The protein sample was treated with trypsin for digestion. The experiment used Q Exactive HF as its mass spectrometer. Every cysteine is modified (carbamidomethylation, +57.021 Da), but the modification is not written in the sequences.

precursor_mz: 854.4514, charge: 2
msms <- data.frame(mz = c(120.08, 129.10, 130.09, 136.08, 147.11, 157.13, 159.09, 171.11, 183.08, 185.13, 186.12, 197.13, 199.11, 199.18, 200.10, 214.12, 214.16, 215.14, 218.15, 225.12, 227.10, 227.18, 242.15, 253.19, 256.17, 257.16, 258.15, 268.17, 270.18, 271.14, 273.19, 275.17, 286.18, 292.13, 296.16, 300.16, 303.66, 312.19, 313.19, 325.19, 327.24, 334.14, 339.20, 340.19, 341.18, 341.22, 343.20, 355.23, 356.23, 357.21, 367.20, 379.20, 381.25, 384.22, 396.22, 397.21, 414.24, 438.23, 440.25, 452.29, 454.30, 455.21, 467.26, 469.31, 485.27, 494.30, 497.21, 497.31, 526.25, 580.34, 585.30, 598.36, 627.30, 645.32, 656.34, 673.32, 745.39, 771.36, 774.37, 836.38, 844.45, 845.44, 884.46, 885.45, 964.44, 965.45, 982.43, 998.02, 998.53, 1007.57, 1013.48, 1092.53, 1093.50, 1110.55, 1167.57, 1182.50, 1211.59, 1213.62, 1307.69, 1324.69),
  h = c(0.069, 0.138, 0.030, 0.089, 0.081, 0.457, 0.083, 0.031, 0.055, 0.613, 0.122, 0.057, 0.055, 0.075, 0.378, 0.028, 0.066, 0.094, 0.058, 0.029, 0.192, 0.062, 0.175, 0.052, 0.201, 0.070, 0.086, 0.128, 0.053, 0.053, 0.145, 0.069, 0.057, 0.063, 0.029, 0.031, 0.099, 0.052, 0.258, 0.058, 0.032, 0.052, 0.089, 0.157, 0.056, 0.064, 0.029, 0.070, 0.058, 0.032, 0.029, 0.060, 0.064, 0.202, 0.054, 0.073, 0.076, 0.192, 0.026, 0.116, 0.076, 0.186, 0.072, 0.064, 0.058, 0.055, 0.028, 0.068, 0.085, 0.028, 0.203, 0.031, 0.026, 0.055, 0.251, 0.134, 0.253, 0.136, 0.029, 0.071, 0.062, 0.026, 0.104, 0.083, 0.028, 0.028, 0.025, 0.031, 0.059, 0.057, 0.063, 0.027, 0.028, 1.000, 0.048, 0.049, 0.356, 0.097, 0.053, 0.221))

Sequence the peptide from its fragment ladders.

A neutral mass of 1706.888 Da follows from the precursor at m/z 854.4514 with charge 2+.

y ladder from the C-terminus, baseline water + proton = 19.018:
y1 147.11: +128.09 = K
y2 275.17: +128.06 = Q
y3 438.23: +163.06 = Y
y4 585.30: +147.07 = F
y5 656.34: +71.04 = A
y6 771.36: +115.02 = D
y7 884.46: +113.10 = L/I
y9 1110.55: +226.09 = possibly E + P (order not shown)
y10 1211.59: +101.04 = T
y11 1324.69: +113.10 = L/I
Whole peptide (MH+) minus the last y ion: 383.21 = a stretch of undetermined residues

Series: b; read from: N-terminus; start: a proton (1.007):
b2 185.13: +184.12 = possibly A + L/I (order not shown)
b3 256.17: +71.04 = A
b4 384.22: +128.05 = Q
b5 497.31: +113.09 = L/I
b6 598.36: +101.05 = T

Sequence with mass gaps: (184.12 Da)AQLT(226.09 Da)LDAFYQK. L = Leu or Ile.

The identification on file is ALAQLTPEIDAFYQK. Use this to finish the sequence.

184.12 Da is AL, whose residues add up to 184.121.
226.09 Da is PE, whose residues add up to 226.095.
The peptide's calculated mass is 1706.888 Da.

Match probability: 0.99
What each peak is:
y9	1110.55
b2	185.13
a2	157.13
internal AQ	200.10
y10	1211.59
internal LAQ	313.19
y5	656.34
y11	1324.69
y4	585.30
b4	384.22
b3	256.17
y3	438.23
internal PE	227.10
internal PEID	455.21
internal QL	242.15
internal PEI	340.19
y1-H2O	129.10
y6	771.36
internal PEIDAF	673.32
y7	884.46
internal LT	215.14
imm. Y	136.08
y2-NH3	258.15
internal PEIDA	526.25
y1	147.11
internal AQLT	414.24
y2	275.17
imm. F	120.08
b5	497.31
internal QL-CO	214.16
a5	469.31
internal YQ	292.13
a4	356.23
internal QLT-H2O	325.19
internal LT-H2O	197.13
internal TP	199.11
internal DAF	334.14
internal LTP	312.19
internal TP-CO	171.11
internal IDA	300.16
b6	598.36
y1-NH3	130.09
internal QLT	343.20
b4-NH3	367.20
b6-H2O	580.34
y9-H2O	1092.53
precursor-H2O^2	845.44
internal QLTP	440.25